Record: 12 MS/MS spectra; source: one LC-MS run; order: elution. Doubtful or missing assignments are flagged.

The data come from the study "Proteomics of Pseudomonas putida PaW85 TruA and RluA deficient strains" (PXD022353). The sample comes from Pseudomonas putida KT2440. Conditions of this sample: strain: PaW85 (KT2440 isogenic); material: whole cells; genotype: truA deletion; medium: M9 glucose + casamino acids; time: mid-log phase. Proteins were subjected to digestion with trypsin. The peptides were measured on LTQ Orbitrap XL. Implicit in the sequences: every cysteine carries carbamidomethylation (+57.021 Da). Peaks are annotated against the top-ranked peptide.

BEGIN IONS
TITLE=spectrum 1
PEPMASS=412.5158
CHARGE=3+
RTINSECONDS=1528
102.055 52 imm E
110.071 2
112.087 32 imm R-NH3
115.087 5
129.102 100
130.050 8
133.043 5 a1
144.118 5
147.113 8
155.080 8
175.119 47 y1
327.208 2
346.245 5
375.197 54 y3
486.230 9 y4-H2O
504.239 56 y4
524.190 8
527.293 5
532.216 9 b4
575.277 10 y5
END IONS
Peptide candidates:
- CKNEEAEAER [99%]
Intensity explained: 64%

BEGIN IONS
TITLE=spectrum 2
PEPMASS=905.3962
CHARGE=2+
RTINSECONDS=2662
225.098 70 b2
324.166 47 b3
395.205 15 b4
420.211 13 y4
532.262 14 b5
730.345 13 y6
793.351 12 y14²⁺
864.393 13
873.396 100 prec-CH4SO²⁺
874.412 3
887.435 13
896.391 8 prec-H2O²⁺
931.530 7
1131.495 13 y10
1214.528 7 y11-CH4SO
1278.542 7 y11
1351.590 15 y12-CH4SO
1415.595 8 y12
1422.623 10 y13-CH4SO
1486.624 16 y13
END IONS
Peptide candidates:
- SHVAHM[+15.9949]TQGDFYGSEK [90%]
Intensity explained: 91%

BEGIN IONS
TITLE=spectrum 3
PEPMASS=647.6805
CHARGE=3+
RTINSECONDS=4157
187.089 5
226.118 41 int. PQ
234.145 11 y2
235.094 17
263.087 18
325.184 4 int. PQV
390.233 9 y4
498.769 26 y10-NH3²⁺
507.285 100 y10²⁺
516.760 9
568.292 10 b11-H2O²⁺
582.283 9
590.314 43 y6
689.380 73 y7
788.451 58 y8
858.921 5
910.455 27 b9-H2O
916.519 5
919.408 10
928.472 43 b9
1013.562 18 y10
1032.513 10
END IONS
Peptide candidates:
- EAKEKVDGAPQVVAEGVSK [90%]
Intensity explained: 84%

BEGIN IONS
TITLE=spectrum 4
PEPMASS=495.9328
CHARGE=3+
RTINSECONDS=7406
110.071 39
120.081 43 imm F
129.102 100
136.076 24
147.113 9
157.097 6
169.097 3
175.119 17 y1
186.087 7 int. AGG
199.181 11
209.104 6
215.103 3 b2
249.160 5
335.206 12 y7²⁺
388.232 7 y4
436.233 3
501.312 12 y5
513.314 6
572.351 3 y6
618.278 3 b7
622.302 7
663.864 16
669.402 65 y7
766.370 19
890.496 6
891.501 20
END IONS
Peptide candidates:
- VDAAGGFAQPALAAAR [90%]
Intensity explained: 38%

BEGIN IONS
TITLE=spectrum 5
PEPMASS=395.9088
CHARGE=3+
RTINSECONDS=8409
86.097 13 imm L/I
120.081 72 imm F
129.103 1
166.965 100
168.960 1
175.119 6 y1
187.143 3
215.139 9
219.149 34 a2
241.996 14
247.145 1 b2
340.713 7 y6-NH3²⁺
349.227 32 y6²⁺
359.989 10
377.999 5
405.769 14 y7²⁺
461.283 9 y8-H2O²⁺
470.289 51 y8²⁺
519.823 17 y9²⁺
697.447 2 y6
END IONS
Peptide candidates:
- FVELPLVGRR [99%]
Intensity explained: 64%

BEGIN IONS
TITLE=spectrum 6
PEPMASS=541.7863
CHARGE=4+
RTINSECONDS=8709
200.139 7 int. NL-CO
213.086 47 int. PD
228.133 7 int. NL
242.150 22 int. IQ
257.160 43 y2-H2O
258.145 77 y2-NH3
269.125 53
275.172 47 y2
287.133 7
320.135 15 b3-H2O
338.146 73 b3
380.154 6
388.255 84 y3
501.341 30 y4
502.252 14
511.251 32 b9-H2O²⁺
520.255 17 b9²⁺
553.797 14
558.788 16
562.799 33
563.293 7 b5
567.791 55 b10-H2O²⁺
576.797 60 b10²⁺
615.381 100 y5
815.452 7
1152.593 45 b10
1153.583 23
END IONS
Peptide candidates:
- EAHPKPFMTLPDGQNLIQK [90%]
Intensity explained: 82%

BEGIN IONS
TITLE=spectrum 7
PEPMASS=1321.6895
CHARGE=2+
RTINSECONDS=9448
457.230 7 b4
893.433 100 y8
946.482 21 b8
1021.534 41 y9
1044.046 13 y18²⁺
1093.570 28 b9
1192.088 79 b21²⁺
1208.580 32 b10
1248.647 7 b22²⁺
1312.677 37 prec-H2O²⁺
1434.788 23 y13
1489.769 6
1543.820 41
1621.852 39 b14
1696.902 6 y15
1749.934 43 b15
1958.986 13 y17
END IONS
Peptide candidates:
- VELDVKFDFDKSVVKPNSYGDIK [90%]
Intensity explained: 91%

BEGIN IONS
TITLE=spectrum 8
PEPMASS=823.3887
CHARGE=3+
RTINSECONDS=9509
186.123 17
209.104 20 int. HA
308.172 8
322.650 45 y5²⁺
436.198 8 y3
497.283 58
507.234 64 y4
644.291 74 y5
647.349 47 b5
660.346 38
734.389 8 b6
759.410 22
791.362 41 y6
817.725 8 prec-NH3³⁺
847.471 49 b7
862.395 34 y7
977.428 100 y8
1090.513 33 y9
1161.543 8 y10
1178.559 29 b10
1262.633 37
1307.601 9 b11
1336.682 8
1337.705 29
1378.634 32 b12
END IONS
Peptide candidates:
- RVEYVSITDDEALDAFHATCR [75%]
- RVEYVSITDDEAIDAFHATCR [25%]
The I/L forms fit the peaks equally well.

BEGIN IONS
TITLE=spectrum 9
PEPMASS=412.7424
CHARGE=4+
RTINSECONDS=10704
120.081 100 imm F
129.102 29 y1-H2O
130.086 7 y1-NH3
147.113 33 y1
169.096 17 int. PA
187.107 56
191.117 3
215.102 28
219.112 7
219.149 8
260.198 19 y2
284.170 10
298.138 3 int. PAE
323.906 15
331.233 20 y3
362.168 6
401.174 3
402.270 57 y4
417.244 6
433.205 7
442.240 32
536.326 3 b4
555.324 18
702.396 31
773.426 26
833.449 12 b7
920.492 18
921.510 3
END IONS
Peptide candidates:
- FKLFPAEISGGVAAIK [90%]
Intensity explained: 52%
Another precursor seems to contribute: VDVFAFIGTHK/3 at m/z 411.89, with 215.102 b2; 284.170 y2; 442.240 y4; 555.324 y5; 702.396 y6; 773.426 y7; 920.492 y8

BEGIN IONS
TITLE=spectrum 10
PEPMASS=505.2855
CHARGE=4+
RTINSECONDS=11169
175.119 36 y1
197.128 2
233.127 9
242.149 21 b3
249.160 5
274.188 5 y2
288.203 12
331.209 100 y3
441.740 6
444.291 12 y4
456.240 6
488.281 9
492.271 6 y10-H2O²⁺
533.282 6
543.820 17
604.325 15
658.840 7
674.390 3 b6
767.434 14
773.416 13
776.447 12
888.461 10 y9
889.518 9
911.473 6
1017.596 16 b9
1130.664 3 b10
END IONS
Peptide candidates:
- GALYLRPFVIGTGDNIGVR [90%]
Intensity explained: 59%

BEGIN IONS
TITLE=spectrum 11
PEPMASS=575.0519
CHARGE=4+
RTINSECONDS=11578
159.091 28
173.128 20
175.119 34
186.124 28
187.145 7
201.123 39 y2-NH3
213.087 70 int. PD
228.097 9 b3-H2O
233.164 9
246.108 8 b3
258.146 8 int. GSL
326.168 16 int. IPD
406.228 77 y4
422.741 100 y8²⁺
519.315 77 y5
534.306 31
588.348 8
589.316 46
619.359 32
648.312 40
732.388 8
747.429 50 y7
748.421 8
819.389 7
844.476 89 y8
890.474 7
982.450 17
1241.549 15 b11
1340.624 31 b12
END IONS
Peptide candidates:
- TGSLYAYQHYGVIPDILTSAK [90%]
Intensity explained: 64%

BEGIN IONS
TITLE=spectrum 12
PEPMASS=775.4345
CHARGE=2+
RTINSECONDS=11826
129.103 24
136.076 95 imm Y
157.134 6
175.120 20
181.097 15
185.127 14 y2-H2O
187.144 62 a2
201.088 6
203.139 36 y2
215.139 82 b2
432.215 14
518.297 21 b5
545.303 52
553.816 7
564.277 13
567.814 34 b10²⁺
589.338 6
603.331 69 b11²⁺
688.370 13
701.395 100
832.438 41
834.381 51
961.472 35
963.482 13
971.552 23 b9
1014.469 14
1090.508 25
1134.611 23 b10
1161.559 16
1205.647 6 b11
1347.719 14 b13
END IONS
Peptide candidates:
- TLVGFKPDLYAAALA [90%]
Intensity explained: 50%